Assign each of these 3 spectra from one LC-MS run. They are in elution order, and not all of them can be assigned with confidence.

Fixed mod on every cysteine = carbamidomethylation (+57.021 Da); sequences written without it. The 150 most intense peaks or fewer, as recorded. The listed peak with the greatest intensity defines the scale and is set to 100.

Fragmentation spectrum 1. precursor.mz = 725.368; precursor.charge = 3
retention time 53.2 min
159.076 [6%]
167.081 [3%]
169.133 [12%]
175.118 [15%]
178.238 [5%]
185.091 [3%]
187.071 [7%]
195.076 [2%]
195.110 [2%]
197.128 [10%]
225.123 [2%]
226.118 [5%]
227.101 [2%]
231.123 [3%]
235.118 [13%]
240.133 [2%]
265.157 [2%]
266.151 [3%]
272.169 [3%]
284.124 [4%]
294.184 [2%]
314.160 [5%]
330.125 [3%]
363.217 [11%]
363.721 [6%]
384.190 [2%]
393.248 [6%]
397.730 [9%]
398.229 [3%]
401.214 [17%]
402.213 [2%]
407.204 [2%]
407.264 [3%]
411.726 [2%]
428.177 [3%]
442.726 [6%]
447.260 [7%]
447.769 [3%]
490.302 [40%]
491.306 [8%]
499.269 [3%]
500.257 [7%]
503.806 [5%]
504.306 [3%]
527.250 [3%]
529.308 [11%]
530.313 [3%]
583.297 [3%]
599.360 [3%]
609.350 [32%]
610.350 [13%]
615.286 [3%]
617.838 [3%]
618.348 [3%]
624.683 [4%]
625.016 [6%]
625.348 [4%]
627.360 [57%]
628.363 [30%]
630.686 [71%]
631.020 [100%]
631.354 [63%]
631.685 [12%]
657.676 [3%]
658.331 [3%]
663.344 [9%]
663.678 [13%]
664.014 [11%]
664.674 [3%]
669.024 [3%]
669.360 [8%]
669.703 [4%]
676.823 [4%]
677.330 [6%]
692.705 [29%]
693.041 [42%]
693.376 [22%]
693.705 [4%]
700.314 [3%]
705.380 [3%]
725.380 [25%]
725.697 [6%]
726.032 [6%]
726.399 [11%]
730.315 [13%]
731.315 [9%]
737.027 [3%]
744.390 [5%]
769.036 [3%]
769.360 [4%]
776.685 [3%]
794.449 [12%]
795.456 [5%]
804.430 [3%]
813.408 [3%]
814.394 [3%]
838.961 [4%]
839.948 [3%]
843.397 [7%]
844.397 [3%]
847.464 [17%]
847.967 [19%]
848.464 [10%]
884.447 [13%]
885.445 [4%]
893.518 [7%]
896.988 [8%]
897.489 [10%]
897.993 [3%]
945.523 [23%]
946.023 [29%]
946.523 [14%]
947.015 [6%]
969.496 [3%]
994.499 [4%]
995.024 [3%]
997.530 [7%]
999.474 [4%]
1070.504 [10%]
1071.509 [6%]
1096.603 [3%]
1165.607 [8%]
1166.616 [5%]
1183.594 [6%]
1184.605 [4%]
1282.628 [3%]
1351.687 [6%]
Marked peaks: 175.12 is y1; 401.21 is y3; 529.31 is y4; 265.16 is y4^2; 363.22 is y6^2; 187.07 is b2; 284.12 is b3; 384.19 is y3-NH3; 794.45 is y7-H3PO4; 397.73 is y7-H3PO4^2; 893.52 is y8-H3PO4; 447.26 is y8-H3PO4^2; 503.81 is y9-H3PO4^2; 814.39 is b15-NH3^2; 159.08 is a2; 363.72 is y6^2 isotope; 398.23 is y7-H3PO4^2 isotope; 402.21 is y3 isotope; 504.31 is y9-H3PO4^2 isotope; 530.31 is y4 isotope; 795.46 is y7-H3PO4 isotope
Sequence: ADPVSLRNSELVS[Phospho]PVKPER with an M+1 precursor
Estimated probability: 0.30
Other contenders: ADPVSLRN[Deamidated]S[Phospho]ELVSPVKPER - 0.25; something else - 0.45
Observed mass: 2173.082 Da (M+1 peak)

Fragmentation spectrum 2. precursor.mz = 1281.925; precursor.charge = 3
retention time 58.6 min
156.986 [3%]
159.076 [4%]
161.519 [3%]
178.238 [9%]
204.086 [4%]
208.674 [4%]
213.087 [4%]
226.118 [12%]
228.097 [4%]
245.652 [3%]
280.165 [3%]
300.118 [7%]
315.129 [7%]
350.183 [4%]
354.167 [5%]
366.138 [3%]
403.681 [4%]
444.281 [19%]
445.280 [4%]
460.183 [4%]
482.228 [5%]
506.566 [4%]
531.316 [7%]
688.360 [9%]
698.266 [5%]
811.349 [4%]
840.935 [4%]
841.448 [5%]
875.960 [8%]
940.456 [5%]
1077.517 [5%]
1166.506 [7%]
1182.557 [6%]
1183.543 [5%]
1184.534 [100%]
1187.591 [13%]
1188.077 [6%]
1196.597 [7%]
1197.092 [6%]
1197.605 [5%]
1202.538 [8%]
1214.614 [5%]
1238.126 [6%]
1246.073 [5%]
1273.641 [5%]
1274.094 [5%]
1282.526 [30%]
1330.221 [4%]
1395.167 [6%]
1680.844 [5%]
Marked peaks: 444.28 is y4; 531.32 is y5; 1214.61 is y12; 840.94 is y16^2; 159.08 is b2; 698.27 is b7; 811.35 is b8; 1196.60 is y12-H2O; 228.10 is b3-H2O; 315.13 is b4-H2O; 1197.61 is y12-H2O isotope
Sequence: SASSYSDIEEIATPDSSAPSS[Phospho]PKLQHGSTETASPSIK with an M+1 precursor
Estimated probability: 0.25
Other contenders: SASSYSDIEEIAT[Phospho]PDSSAPSSPKLQHGSTETASPSIK with an M+1 precursor - 0.10; SASSYSDIEEIATPDSSAPSSPKLQHGS[Phospho]TETASPSIK with an M+1 precursor - 0.05; SASSYSDIEEIATPDSS[Phospho]APSSPKLQHGSTETASPSIK with an M+1 precursor - 0.05; something else - 0.55
Observed mass: 3842.753 Da (M+1 peak)

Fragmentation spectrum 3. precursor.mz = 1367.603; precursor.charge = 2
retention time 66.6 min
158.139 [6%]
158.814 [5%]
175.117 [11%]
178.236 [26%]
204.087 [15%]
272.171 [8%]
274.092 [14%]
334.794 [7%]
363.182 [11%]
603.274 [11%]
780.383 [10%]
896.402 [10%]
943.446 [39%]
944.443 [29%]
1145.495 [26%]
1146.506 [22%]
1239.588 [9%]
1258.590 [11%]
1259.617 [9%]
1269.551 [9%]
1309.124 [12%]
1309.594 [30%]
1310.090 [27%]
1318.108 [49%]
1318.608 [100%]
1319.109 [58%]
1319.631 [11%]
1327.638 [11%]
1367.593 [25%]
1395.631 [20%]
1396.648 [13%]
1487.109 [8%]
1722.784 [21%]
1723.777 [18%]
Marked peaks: 175.12 is y1; 363.18 is y3; 780.38 is y8; 943.45 is y9; 1145.50 is y11; 1258.59 is y12; 1395.63 is y13; 1722.78 is y16; 603.27 is b6; 896.40 is y17-H3PO4^2; 1318.11 is precursor-H3PO4^2; 944.44 is y9 isotope; 1146.51 is y11 isotope; 1318.61 is precursor-H3PO4^2 isotope; 1319.11 is precursor-H3PO4^2 2nd isotope; 1723.78 is y16 isotope
Sequence: ASSKNDLQS[Phospho]PTEHISDYGFGGVMGR with an M+1 precursor
Estimated probability: 0.85
Other contenders: something else - 0.15
Calculated mass: 2732.1902 Da; Explained intensity: 65%; Backbone bonds with an ion: 9 of 24; Observed mass: 2733.191 Da (M+1 peak); Order not shown by the fragments: A1-D6, L7-S9, P10-E12, S15-D16, G18-V22, M23-G24

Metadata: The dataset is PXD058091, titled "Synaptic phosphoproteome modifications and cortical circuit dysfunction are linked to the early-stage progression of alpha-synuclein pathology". The origin of the sample is Mus musculus. Proteolysis was carried out with trypsin. The fragmentation method was HCD, and the measurements were made on Orbitrap Fusion Lumos.